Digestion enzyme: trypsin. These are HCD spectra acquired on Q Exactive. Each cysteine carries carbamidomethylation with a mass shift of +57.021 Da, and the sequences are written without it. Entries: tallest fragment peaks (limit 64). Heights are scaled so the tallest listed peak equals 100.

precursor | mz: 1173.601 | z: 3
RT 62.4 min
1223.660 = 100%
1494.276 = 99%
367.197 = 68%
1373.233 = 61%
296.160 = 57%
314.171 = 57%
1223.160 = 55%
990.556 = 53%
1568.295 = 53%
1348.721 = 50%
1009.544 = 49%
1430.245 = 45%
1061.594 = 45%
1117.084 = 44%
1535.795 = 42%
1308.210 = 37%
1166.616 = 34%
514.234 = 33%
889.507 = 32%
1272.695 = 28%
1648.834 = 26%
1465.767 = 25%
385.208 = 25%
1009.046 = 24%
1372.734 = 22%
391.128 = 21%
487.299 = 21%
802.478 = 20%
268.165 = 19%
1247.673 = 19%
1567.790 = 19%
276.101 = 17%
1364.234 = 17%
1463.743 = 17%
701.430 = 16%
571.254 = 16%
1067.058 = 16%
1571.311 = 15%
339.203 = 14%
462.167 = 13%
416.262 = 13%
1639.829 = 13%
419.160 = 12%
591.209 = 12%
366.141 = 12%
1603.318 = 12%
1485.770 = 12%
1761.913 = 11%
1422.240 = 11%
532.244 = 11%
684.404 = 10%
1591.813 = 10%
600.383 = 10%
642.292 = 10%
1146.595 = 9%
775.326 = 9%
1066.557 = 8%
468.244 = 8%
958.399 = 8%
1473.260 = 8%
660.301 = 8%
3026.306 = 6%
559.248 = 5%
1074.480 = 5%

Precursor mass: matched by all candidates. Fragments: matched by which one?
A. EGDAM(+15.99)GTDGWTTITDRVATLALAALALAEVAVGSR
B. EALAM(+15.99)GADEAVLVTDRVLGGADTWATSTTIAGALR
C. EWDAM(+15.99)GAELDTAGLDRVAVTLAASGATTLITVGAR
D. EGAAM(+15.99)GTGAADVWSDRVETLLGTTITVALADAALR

B, i.e. EALAM(+15.99)GADEAVLVTDRVLGGADTWATSTTIAGALR.

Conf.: 99%
Interpreted peaks:
y24^2+ M+1 1223.660
y30^2+ 1494.276
b4-H2O 367.197
y27^2+ M+1 1373.233
b3-H2O 296.160
b3 314.171
y24^2+ 1223.160
y10 990.556
y31^2+ M+1 1568.295
y13 1348.721
y20^2+ M+1 1009.544
y28^2+ 1430.245
y11 1061.594
y22^2+ 1117.084
y31-CH4SO^2+ 1535.795
y26^2+ 1308.210
y23^2+ 1166.616
b5-H2O 514.234
y9 889.507
y25^2+ 1272.695
y17 1648.834
y29^2+ 1465.767
b4 385.208
y20^2+ 1009.046
y27^2+ 1372.734
int M(+15.99)GAD 391.128
y5 487.299
y8 802.478
y12 1247.673
y31^2+ 1567.790
int AM(+15.99)G 276.101
y14 1463.743
y7 701.430
b6-H2O 571.254
y21^2+ M+1 1067.058
y32-CH4SO^2+ 1571.311
y4 416.262
y32^2+ 1603.318
y30-NH3^2+ 1485.770
y18 1761.913
b5 532.244
y7-NH3 684.404
y16 1591.813
y6 600.383
b7-H2O 642.292
b8 775.326
y21^2+ 1066.557
b5-CH4SO 468.244
b7 660.301
b11 1074.480